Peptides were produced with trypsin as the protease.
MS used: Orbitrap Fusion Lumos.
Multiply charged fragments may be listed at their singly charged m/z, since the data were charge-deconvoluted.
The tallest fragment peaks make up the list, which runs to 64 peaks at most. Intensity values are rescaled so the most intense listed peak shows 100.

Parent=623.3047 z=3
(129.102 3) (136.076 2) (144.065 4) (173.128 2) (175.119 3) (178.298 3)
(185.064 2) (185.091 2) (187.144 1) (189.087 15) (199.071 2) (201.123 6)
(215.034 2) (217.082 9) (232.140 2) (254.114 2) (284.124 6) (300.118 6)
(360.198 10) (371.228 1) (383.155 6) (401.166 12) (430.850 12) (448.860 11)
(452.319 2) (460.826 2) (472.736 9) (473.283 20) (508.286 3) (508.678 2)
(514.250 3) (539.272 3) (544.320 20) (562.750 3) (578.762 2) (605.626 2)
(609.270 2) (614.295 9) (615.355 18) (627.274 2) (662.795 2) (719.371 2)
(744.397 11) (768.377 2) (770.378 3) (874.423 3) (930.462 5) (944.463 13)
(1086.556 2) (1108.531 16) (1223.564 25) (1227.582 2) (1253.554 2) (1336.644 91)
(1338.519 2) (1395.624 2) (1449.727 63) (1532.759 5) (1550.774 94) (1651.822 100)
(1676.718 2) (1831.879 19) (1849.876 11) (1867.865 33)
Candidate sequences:
1) DTTTIIDGVGEEAAIQGR with a sodium ion in place of a proton (+21.982 Da); the site is not settled - 90%
Neutral mass: 1866.892 Da
Fragment matches: 175.119: y1, 189.087: a2, 199.071: b2-H2O, 217.082: b2, 232.140: y2, 300.118: b3-H2O, 360.198: y3, 401.166: b4-H2O, 473.283: y4, 514.250: b5-H2O, 544.320: y5, 615.355: y6, 744.397: y7, 930.462: y9, 1086.556: y11, 1223.564: y12, 1253.554: b12, 1336.644: y13, 1395.624: b14, 1449.727: y14, 1532.759: y15-H2O, 1550.774: y15, 1651.822: y16